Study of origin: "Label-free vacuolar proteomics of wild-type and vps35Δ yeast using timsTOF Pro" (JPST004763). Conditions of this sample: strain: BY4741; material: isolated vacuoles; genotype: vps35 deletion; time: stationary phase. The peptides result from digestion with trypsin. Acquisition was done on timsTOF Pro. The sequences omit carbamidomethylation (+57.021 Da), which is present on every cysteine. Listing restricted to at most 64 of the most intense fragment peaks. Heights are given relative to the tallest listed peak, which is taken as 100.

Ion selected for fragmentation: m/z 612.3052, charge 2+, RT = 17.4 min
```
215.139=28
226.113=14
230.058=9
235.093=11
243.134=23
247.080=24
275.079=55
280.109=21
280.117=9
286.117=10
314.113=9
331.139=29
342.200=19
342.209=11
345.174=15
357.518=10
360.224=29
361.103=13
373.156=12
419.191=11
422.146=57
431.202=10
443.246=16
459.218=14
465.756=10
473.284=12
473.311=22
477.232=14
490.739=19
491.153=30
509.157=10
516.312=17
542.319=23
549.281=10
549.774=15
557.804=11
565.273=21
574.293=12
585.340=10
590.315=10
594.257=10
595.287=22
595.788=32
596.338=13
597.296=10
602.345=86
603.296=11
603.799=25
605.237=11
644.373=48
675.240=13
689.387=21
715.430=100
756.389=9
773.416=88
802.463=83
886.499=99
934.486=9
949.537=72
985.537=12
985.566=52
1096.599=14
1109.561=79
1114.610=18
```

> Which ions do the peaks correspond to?
275.079 -> b2 | 342.200 -> internal-ELV | 360.224 -> y3 | 422.146 -> b3 | 443.246 -> internal-SLEL | 473.311 -> y4 | 477.232 -> internal-FSLE | 602.345 -> y5 | 603.296 -> precursor-H2O²⁺ | 605.237 -> b5-NH3 | 715.430 -> y6 | 802.463 -> y7 | 949.537 -> y8 | 1109.561 -> y9

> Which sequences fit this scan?
NCFSLELVNK
Assignment confidence: confident, 99%

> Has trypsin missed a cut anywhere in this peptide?
Count: 0.

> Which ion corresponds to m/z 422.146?
m/z 422.146 = b3; the first 3 residues (NCF), charge 1+.